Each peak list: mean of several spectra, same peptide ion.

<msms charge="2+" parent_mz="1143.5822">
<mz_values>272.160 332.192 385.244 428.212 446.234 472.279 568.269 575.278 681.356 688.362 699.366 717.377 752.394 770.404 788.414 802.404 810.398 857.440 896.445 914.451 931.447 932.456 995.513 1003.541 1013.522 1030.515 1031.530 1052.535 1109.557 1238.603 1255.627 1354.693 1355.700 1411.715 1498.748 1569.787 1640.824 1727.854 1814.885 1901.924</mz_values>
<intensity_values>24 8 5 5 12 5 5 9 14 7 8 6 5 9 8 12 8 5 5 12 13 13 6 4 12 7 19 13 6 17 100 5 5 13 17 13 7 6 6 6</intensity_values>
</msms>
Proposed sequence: TGLLSSSAASGVPQVENLENKGQ
Confidence: 99%
Molecular formula: C95H160N28O37
Calculated monoisotopic mass: 2285.1499 Da
Matched intensity: 86%
Taxon: Escherichia coli
Order not shown by the fragments: T1-L3, P13-Q14, K21-Q23
Assigned peaks: 332.192 y3, 446.234 y4, 575.278 y5, 688.362 y6, 802.404 y7, 931.447 y8, 1030.515 y9, 1255.627 y11, 1354.693 y12, 1411.715 y13, 1498.748 y14, 1569.787 y15, 1640.824 y16, 1727.854 y17, 1814.885 y18, 1901.924 y19, 272.160 b3, 385.244 b4, 472.279 b5, 717.377 b8, 788.414 b9, 1031.530 b12, 699.366 b8-H2O, 770.404 b9-H2O, 857.440 b10-H2O, 914.451 b11-H2O, 1013.522 b12-H2O, 1003.541 a12, 568.269 int(PQVEN), 681.356 int(PQVENL), 932.456 y8 iso1, 1355.700 y12 iso1

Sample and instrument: organism=Escherichia coli. Fragmented using HCD.